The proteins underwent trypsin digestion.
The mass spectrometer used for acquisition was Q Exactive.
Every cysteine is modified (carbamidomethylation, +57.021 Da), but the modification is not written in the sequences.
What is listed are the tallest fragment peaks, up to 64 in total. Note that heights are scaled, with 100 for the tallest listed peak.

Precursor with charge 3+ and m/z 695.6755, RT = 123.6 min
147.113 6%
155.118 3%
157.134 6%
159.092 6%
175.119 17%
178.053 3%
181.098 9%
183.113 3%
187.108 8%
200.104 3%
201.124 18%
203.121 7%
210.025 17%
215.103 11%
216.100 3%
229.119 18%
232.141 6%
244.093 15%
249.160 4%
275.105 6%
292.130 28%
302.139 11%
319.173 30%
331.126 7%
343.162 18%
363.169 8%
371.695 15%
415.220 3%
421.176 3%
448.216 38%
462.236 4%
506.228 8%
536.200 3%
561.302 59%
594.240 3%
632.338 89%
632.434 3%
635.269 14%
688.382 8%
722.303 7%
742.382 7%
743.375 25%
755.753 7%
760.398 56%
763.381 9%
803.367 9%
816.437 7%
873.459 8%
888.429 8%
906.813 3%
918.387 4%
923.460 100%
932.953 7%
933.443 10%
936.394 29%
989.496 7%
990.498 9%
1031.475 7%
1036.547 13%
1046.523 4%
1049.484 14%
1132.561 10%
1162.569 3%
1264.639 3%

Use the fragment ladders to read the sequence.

With m/z 695.6755 and charge 3+, the precursor has a neutral mass of 2084.005 Da.

In the y series, reading runs from the C-terminus and begins at water plus a proton (19.018):
y1 175.119: +156.101 = R
y2 232.141: +57.022 = G
y3 319.173: +87.032 = S
y4 448.216: +129.043 = E
y5 561.302: +113.086 = L/I
y6 632.338: +71.036 = A
y7 760.398: +128.060 = Q
y8 923.460: +163.062 = Y
y9 1036.547: +113.087 = L/I
Beyond the last y ion, up to the whole peptide (MH+): 1048.46 = residues left unassigned

b series, reading in from the N-terminus, initial value a proton (1.007):
b2 215.103: +214.096 = possibly D + V
b3 343.162: +128.059 = Q
b4 506.228: +163.066 = Y
b5 635.269: +129.041 = E
b6 722.303: +87.034 = S
b8 936.394: +214.091 = possibly D + V
b9 1049.484: +113.090 = L/I
b10 1162.569: +113.085 = L/I

The steps fix [214.096]QYES[214.091]LLYQALESGR, where a mass stands for residues that they leave open. L = Leu or Ile.

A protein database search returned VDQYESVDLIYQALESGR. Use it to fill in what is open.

214.096: VD, 214.095 by calculation
214.091: VD, 214.095 by calculation
Total: 2084.006 Da calculated, 2084.005 Da from the precursor.

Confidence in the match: confident, 99%
Annotated peaks:
923.460 y8
632.338 y6
561.302 y5
760.398 y7
448.216 y4
319.173 y3
936.394 b8
292.130 int QY
743.375 y7-NH3
229.119 int DL
343.162 b3
201.124 int DL-CO
175.119 y1
371.695 y7-H2O^2
244.093 int DQ
635.269 b5
1049.484 b9
1036.547 y9
215.103 b2
803.367 b7-H2O
363.169 int YQA
187.108 a2
506.228 b4
1031.475 b9-H2O
742.382 y7-H2O
722.303 b6
232.141 y2
918.387 b8-H2O
462.236 y8^2
200.104 int QA
536.200 int DQYE
216.100 y4-NH3^2
1162.569 b10
415.220 int SVDL
421.176 int QYE